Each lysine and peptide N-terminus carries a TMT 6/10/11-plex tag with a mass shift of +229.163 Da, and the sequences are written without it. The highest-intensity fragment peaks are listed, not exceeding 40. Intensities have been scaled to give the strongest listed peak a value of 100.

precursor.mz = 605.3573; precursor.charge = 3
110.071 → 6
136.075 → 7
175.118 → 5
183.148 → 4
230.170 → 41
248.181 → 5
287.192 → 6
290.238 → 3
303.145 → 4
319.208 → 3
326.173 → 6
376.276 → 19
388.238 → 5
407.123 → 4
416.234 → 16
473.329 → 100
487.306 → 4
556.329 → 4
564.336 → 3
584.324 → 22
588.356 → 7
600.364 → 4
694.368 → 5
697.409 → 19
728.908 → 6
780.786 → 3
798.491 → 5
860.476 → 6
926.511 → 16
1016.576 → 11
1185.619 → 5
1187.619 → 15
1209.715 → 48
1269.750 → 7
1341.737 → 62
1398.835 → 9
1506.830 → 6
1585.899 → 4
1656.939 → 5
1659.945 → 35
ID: GEPAIYRPLDPK
Confidence in the match: 0.99
Lower-ranked matches: -
Mods: only the fixed ones; Elemental formula: C78[13C]8H138N18[15N]2O22; Calculated monoisotopic mass: 1813.0504 Da; From protein: Double-stranded RNA-binding protein Staufen homolog 2 (STAU2, A0A8I3QGM8); Position in protein: 397-408
Matched peaks: 136.075 [immonium Y] | 230.170 [whole tag] | 287.192 [b(1)] | 326.173 [internal PLD] | 376.276 [y(1)] | 388.238 [a(2)] | 416.234 [b(2)] | 473.329 [y(2)] | 556.329 [a(4)] | 584.324 [b(4)] | 588.356 [y(3)] | 697.409 [b(5)] | 798.491 [y(5)] | 860.476 [b(6)] | 1016.576 [b(7)] | 1341.737 [b(10)] | 1398.835 [y(10)]

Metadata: The material is from Canis lupus familiaris. APEX2 biotin-phenol labelling, SP3 digestion with trypsin, TMT10plex labelling, high-pH fractionation into 6 fractions, nanoLC on Orbitrap Fusion Lumos, data-dependent acquisition. Experimental condition: strain: MDCK-II. Digestion protease: trypsin. Acquired on Orbitrap Fusion Lumos.